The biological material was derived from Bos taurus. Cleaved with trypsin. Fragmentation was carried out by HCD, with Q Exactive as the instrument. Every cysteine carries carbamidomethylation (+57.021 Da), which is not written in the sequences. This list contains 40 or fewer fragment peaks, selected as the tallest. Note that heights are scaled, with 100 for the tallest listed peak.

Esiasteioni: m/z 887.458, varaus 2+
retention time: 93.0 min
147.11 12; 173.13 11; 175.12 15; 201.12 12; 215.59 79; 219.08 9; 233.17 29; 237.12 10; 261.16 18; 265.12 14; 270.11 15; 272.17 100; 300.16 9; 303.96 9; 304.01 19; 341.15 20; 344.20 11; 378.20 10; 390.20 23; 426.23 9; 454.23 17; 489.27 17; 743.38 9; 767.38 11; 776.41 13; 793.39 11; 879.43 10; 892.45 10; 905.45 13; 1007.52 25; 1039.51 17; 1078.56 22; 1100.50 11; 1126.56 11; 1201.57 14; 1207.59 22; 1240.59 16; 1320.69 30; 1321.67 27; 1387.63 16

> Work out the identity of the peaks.
y1 +K = 147.11; y3 +NE = 390.20; y4 +V = 489.27; y8 = 1007.52; y9 +A = 1078.56; y10 +E = 1207.59; y11 +L = 1320.69; b3 +N(deam)GP = 270.11; b4 +A = 341.15; b5 +L = 454.23; b8 +LEA = 767.38; a5 = 426.23

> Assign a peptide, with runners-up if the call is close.
N(deam)GPALLEAYQQVVNEK (98%)

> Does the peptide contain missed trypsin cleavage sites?
Missed cleavages: none.

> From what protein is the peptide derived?
Drebrin-like protein (DBNL, A6H7G2), residues 8 to 23.

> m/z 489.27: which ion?
m/z 489.27 is assigned as y4, that is, the last 4 residues (VNEK), charge 1+.

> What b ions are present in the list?
b3, b4, b5 and b8.